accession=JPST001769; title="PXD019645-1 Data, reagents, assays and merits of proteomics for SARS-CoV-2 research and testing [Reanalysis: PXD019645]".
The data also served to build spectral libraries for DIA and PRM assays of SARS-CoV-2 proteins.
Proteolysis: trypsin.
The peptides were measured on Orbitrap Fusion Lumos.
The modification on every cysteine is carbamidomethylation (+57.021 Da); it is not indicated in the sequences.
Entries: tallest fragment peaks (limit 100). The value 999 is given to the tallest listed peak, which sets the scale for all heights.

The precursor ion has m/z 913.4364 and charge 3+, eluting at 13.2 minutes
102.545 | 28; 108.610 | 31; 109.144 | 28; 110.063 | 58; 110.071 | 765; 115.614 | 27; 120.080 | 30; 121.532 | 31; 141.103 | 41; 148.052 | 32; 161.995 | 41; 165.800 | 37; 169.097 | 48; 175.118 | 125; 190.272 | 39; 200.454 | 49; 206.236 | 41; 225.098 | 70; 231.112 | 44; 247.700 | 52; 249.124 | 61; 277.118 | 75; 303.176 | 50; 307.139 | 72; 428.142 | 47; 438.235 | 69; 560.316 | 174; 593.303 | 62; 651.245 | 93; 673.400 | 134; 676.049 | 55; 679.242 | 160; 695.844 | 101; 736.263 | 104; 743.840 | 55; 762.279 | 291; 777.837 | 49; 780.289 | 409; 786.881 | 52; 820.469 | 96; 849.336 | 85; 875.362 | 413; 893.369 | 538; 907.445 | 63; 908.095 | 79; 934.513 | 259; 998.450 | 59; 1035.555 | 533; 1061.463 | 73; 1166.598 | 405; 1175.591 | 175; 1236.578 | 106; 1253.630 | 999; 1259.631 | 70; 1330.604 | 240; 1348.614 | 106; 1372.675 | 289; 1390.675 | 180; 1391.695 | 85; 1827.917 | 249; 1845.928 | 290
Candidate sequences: {"(pyro)-QGSDGNHTIPASSLHSMTNFISGLQR": "confident, 99%"}
Mods: cyclisation to pyroglutamate on the N-terminus | Molecular formula: C115H180N36O40S | Precursor mass error: -0.2 ppm | Share of listed intensity explained: 82% | Bond coverage: 15 of 25 | Precursor neutral mass: 2737.287 Da
Fragment matches: 1253.63 y11+ | 110.07 H immonium | 893.37 b9+ | 1035.56 y9+ | 875.36 b9-H2O+ | 780.29 b8+ | 1166.60 y10+ | 762.28 b8-H2O+ | 1845.93 y17+ | 1372.68 y12-H2O+ | 934.51 y8+ | 1827.92 y17-H2O+ | 1330.60 b14-H2O+ | 1390.68 y12+ | 1175.59 y22-H2O++ | 560.32 y5+ | 679.24 b7+ | 673.40 y6+ | 175.12 y1+ | 1348.61 b14+ | 695.84 y12++ | 820.47 y7+ | 651.25 a7+ | 1061.46 b11+ | 225.10 int HS | 907.45 precursor-H2O+++ | 593.30 int PASSLH | 303.18 y2+ | 169.10 int PA | 428.14 b5+ | 141.10 int PA-CO | 120.08 F immonium